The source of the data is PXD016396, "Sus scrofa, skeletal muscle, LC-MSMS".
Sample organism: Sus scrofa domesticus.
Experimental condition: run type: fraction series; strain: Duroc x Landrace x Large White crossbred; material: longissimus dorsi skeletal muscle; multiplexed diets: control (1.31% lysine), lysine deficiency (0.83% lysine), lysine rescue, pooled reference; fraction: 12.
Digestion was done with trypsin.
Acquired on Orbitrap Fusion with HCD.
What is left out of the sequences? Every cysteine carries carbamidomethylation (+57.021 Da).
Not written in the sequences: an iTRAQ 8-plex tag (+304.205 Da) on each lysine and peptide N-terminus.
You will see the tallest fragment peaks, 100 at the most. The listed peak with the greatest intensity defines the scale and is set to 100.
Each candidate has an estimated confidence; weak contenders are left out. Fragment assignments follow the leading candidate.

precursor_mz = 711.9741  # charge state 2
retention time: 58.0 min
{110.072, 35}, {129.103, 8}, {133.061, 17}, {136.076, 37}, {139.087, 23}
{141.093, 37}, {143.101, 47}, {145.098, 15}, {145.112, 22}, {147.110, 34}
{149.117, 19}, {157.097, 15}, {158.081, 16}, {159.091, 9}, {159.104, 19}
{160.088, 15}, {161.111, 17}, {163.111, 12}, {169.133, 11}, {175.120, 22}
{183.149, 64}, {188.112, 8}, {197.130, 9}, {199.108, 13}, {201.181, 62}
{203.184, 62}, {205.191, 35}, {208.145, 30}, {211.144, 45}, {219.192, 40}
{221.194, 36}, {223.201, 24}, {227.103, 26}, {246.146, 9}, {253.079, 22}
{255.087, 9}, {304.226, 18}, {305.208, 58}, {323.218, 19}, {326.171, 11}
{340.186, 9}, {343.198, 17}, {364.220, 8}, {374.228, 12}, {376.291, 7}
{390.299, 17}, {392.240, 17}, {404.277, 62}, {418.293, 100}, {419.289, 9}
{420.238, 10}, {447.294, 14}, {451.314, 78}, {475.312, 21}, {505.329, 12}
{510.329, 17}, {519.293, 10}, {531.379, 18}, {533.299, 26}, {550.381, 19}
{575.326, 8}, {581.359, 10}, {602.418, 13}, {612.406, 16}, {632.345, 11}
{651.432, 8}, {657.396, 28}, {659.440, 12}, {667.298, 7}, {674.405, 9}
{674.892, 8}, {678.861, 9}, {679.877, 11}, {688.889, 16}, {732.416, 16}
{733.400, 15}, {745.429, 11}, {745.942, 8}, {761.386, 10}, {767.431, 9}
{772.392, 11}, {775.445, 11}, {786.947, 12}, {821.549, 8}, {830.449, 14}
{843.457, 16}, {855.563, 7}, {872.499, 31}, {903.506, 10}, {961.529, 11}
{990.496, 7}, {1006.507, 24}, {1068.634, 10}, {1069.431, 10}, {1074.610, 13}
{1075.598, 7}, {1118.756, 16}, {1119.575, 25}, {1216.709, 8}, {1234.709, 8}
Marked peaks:
ion	m/z
y(1)+ +K	451.314
y(2)+ +V	550.381
y(3)+ +T	651.432
y(5)+ +GL	821.549
b(1)+ +L	418.293
b(2)+ +L	531.379
b(3)+ +A	602.418
b(4)+ +G	659.440
b(6)-H2O+	855.563
a(1)+	390.299
Likeliest peptide: LLAGLTVK (prob. 90%)
Modified residues: only the fixed ones
Molecular formula: C52[13C]14H119N15[15N]2O16
Error: -6.6 ppm
Cleavages seen: 7 of 7
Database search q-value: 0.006
Precursor neutral mass: 1421.934 Da
Order taken from the database: none